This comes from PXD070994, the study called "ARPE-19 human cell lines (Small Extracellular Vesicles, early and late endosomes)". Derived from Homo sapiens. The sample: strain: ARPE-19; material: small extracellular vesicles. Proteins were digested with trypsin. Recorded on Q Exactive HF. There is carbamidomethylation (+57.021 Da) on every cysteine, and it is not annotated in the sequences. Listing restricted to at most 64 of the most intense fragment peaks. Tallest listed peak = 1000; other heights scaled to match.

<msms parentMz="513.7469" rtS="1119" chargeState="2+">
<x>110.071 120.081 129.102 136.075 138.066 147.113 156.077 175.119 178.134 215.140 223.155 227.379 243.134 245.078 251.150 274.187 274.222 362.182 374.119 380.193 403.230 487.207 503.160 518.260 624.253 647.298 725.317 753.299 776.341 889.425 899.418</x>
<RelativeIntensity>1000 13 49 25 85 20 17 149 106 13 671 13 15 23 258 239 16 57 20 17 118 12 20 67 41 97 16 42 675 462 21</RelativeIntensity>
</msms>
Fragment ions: 175.119 y1 +R, 274.187 y2 +V, 403.230 y3 +E, 518.260 y4 +D, 647.298 y5 +E, 776.341 y6 +E, 889.425 y7 +I, 251.150 b2 +HI, 380.193 b3 +E, 753.299 b6 +EDE, 362.182 b3-H2O, 223.155 a2, 215.140 int. IE-CO, 243.134 int. IE, 245.078 int. ED, 374.119 int. EED, 487.207 int. IEED, 503.160 int. EEDE, 110.071 Imm-H
Plausible peptides:
#1 HIEEDEVR (0.99)
Modified residues: none | Molecular formula: C42H67N13O17 | Intensity explained: 90% | Protein: Syntaxin-3 (STX3, Q13277) | Location: 101-108 | Protein's organism: Homo sapiens